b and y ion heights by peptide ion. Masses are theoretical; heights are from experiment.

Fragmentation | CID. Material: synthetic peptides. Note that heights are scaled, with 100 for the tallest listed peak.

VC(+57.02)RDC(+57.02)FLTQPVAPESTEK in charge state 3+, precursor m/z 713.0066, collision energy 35
276.1554:1% <y2>
346.1362:2% <b5++>
377.2031:1% <y3>
416.2075:1% <b3>
419.6704:1% <b6++>
464.2351:2% <y4>
476.2124:6% <b7++>
479.2480:38% <y9++>
526.7363:8% <b8++>
531.2344:2% <b4>
543.2773:7% <y10++>
590.7655:66% <b9++>
593.2777:2% <y5>
593.8011:8% <y11++>
639.2919:8% <b10++>
650.3432:4% <y12++>
688.8261:15% <b11++>
690.3304:35% <y6>
691.2650:19% <b5>
724.3447:4% <b12++>
761.3676:24% <y7>
803.8927:2% <y14++>
837.3923:2% <b14++>
838.3334:5% <b6>
860.4360:8% <y8>
861.4062:4% <y15++>
880.9084:1% <b15++>
931.4322:4% <b16++>
939.4567:4% <y16++>
951.4175:15% <b7>
957.4888:100% <y9>
995.9535:2% <b17++>
1052.4652:6% <b8>
1085.5474:5% <y10>
1180.5238:23% <b9>
1186.5950:3% <y11>

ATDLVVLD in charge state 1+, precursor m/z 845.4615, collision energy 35
288.1190:2% <b3>
401.2031:7% <b4>
445.2657:2% <y4>
500.2715:44% <b5>
599.3399:80% <b6>
673.3767:1% <y6>
712.4240:100% <b7>

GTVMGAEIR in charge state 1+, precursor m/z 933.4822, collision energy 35
288.2030:100% <y2>
389.1853:16% <b4>
417.2456:21% <y3>
446.2068:7% <b5>
488.2827:31% <y4>
517.2439:15% <b6>
545.3042:44% <y5>
646.2865:29% <b7>
676.3447:42% <y6>
759.3705:29% <b8>
775.4131:33% <y7>
876.4608:19% <y8>

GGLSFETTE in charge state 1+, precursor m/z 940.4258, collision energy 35
462.2347:7% <b5>
479.1984:14% <y4>
591.2773:33% <b6>
626.2668:21% <y5>
692.3250:55% <b7>
713.2988:21% <y6>
793.3727:100% <b8>
826.3829:11% <y7>
883.4044:5% <y8>

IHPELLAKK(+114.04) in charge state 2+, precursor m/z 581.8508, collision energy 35
251.1503:41% <b2>
261.1557:4% <y1>
389.2507:4% <y2>
456.7793:7% <y7++>
460.2878:4% <y3>
477.2456:1% <b4>
525.3087:14% <y8++>
573.3719:17% <y4>
686.4559:2% <y5>
703.4138:2% <b6>
774.4509:3% <b7>
815.4985:1% <y6>
902.5458:4% <b8>
912.5513:100% <y7>

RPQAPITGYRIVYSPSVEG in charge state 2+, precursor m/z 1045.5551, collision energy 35
382.2197:4% <b3>
453.2568:4% <b4>
488.2351:10% <y5>
550.3096:2% <b5>
553.7957:2% <y10++>
570.8173:6% <b10++>
575.2672:4% <y6>
635.3273:2% <y11++>
663.3937:8% <b6>
676.8935:8% <b12++>
758.4252:22% <b13++>
764.4413:2% <b7>
801.9412:16% <b14++>
819.4303:4% <y15++>
821.4628:6% <b8>
837.3989:2% <y8>
850.4676:2% <b15++>
893.9836:8% <b16++>
943.5178:8% <b17++>
950.4829:4% <y9>
967.5045:4% <y18++>
984.5261:12% <b9>
1008.0391:100% <b18++>
1106.5841:8% <y10>
1140.6272:4% <b10>
1269.6473:2% <y11>
1326.6688:10% <y12>
1427.7166:6% <y13>
1540.8005:2% <y14>
1637.8534:18% <y15>
1708.8905:14% <y16>
1836.9491:8% <y17>
1934.0018:18% <y18>

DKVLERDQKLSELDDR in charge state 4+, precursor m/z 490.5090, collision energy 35
175.1190:6% <y1>
244.1292:8% <b2>
259.6321:1% <y4++>
290.1459:31% <y2>
325.8417:2% <y8+++>
343.1976:5% <b3>
371.2163:2% <b6++>
371.5401:1% <b9+++>
405.1729:11% <y3>
409.2348:4% <b10+++>
424.2114:2% <y7++>
428.7298:8% <b7++>
438.2455:2% <b11+++>
456.2816:3% <b4>
458.9039:7% <y11+++>
501.9181:15% <y12+++>
518.2569:12% <y4>
518.9544:13% <b13+++>
539.6128:46% <y13+++>
552.2882:22% <y9++>
557.2967:47% <b14+++>
572.6356:100% <y14+++>
585.3243:1% <b5>
595.6390:14% <b15+++>
609.8017:2% <y10++>
613.3486:12% <b10++>
615.3339:50% <y15+++>
647.2995:8% <y5>
656.8646:2% <b11++>
721.3859:4% <b12++>
734.3315:12% <y6>
741.4254:1% <b6>
752.3735:2% <y12++>
808.9156:1% <y13++>
847.4156:4% <y7>

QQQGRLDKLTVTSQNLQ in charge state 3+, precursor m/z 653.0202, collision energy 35
260.1605:3% <y2>
374.2034:2% <y3>
534.3015:1% <b9++>
566.3220:10% <y10++>
584.8253:2% <b10++>
589.2940:9% <y5>
598.3056:18% <b5>
634.3595:8% <b11++>
684.8834:3% <b12++>
690.3417:5% <y6>
728.3994:3% <b13++>
786.9388:1% <y14++>
789.4101:2% <y7>
792.4286:7% <b14++>
826.4166:2% <b7>
849.4501:27% <b15++>
850.9681:10% <y15++>
890.4578:2% <y8>
905.9921:100% <b16++>